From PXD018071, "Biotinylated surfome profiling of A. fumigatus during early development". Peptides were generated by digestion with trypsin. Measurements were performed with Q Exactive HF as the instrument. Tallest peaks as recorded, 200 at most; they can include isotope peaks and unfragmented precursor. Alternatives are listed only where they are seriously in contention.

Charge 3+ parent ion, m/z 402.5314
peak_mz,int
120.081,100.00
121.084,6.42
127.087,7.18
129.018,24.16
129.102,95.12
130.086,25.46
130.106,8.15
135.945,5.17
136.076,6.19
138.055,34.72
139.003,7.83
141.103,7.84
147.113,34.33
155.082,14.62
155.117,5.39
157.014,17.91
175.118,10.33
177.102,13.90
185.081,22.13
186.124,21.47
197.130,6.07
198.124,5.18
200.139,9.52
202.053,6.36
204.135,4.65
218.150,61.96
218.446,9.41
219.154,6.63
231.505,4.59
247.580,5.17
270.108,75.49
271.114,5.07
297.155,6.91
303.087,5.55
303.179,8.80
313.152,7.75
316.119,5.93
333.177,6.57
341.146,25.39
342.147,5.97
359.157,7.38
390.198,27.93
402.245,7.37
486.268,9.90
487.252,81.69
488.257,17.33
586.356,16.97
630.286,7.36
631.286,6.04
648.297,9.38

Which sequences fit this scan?
GKEEGFAPGDAK
Estimated confidence: very strong, 99%

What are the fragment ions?
120.081 → immonium F
129.102 → y1-H2O+
487.252 → y5+
270.108 → PGD internal
218.150 → y2+
147.113 → y1+
390.198 → y4+
130.086 → y1-NH3+
341.146 → APGD internal
186.124 → b2+
488.257 → y5+ isotope
155.082 → PG internal
200.139 → y2-H2O+
648.297 → b6+
130.106 → y1-H2O+ isotope
630.286 → b6-H2O+
127.087 → PG-CO internal
297.155 → b3-H2O+
219.154 → y2+ isotope
333.177 → y3+
121.084 → immonium F isotope
631.286 → b6-H2O+ isotope
342.147 → APGD internal isotope
271.114 → PGD internal isotope

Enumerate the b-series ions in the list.
b2 and b6.